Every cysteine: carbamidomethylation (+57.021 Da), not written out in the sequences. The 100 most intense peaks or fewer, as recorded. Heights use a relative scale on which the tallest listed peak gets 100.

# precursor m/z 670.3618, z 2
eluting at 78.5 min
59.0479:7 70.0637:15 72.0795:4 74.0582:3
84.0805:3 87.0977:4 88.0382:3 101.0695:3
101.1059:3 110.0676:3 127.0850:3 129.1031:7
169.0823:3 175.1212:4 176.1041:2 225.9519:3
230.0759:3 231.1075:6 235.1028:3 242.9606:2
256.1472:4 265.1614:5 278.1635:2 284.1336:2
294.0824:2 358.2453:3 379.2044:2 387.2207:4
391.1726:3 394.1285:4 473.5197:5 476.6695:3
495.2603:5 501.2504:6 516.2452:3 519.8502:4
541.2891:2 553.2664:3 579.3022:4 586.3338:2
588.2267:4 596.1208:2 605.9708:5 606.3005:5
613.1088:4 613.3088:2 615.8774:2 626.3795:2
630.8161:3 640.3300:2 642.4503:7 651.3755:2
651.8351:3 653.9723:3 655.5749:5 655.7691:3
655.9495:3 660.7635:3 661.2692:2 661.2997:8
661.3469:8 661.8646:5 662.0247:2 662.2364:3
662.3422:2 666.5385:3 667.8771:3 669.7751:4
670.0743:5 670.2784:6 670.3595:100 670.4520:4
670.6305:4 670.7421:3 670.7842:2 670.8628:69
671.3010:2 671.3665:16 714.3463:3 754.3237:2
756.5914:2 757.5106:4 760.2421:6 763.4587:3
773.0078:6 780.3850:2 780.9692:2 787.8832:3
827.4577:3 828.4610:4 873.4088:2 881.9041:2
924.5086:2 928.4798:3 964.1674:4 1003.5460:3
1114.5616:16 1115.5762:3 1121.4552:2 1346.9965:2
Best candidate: KPWTLTFSFGR [0.99]
Mods: none | Calculated monoisotopic mass: 1338.7085 Da | Share of listed intensity explained: 32% | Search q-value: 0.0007 | From protein: Fructose-bisphosphate aldolase (L484_013808, W9QQH1) | Location: 288-298
Ions assigned: Imm-P (70.0637), Imm-T (74.0582), Imm-K-NH3 (84.0805), a1 (101.1059), y1 (175.1212), y3 (379.2044), b4-H2O (495.2603), y10++ (606.3005), y5 (613.3088), prec-H2O++ (661.3469), prec++ (670.3595), y6 (714.3463), y8 (928.4798), y9 (1114.5616)

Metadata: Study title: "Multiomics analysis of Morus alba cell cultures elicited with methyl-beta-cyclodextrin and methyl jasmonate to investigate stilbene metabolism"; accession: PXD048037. Sample: Morus alba. Lyophilized cells washed, phenol protein extraction, methanol/ammonium acetate precipitation, trypsin digestion, C18 cleanup; Agilent 1290 UHPLC with AdvanceBio Peptide mapping column, 3-40% ACN gradient, 6550 iFunnel Q-TOF, Auto MS/MS top 20, label-free. Recorded for this sample: material: suspension culture cells; extract: total protein, phenol extraction, tryptic digest. The digesting enzyme was trypsin. The peptide ions were fragmented by CID; the mass spectrometer was 6550 iFunnel Q-TOF LC/MS.